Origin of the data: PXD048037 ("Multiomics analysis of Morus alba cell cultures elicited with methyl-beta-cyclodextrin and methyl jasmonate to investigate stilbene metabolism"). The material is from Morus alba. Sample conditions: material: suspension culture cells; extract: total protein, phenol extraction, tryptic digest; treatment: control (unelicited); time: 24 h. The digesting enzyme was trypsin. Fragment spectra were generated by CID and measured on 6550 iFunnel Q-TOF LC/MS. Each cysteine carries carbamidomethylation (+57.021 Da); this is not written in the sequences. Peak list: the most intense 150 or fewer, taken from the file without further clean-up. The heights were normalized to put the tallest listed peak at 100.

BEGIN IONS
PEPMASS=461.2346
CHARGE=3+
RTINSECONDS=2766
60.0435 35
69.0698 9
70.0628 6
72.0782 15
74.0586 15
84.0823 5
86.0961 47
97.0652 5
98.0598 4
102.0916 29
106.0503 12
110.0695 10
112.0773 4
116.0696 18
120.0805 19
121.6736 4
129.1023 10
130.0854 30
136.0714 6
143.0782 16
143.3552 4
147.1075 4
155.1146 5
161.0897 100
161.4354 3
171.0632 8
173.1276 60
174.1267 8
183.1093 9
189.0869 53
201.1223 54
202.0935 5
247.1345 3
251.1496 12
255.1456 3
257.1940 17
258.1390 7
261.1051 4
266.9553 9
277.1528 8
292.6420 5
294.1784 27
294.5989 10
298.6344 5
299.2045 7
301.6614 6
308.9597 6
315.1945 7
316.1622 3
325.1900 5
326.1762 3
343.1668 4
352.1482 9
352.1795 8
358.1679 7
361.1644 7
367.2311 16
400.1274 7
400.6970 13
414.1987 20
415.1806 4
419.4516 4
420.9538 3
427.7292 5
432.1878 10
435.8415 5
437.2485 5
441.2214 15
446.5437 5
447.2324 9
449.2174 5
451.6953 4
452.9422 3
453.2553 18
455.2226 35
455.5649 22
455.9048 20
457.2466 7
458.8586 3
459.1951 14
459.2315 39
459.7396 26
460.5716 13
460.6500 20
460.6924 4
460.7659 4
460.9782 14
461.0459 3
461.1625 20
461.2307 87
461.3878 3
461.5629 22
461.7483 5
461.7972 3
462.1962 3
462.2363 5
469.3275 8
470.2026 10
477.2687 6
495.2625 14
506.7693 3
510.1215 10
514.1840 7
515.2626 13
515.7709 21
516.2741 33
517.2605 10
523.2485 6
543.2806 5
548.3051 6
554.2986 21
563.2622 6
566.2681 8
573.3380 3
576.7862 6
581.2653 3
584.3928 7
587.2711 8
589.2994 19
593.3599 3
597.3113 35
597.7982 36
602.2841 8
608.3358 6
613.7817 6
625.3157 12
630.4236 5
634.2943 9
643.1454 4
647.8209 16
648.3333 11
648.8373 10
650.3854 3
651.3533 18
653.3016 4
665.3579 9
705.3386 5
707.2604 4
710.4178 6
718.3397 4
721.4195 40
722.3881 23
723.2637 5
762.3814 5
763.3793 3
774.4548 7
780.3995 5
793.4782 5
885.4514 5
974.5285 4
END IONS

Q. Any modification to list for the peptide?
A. Negative.

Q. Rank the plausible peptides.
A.
* STYIHEPPYFK, 99%

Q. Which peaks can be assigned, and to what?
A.
y1(2+) 74.0586
y2 294.1784
y3 457.2466
y4 554.2986
y5 651.3533
y5(2+) 326.1762
y6 780.3995
y7(2+) 459.2315
y8(2+) 515.7709
y9(2+) 597.3113
y10(2+) 647.8209
b2 189.0869
b3 352.1482
b5 602.2841
y1-H2O 129.1023
y1-NH3 130.0854
y2-NH3 277.1528
y6-H2O 762.3814
y8-H2O(2+) 506.7693
b4-H2O 447.2324
b5-H2O(2+) 292.6420
a1 60.0435
a2 161.0897
parent-H2O(3+) 455.2226
parent(3+) 461.2307
internal-TYIH 515.2626
P immonium 70.0628
L/I immonium 86.0961
H immonium 110.0695
F immonium 120.0805
parent(3+) isotope 461.5629
y6-H2O isotope 763.3793

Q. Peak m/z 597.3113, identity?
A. At m/z 597.3113 the ion is y9(2+), which denotes the last 9 residues (YIHEPPYFK), charge 2+.

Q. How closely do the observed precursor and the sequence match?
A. Expected m/z 461.2311; deviation +7.6 ppm.

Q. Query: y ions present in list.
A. y1, y2, y3, y4, y5, y6, y7, y8, y9 and y10.

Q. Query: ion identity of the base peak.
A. Peak at m/z 161.0897, assigned a2: the first 2 residues (ST), charge 1+, minus CO.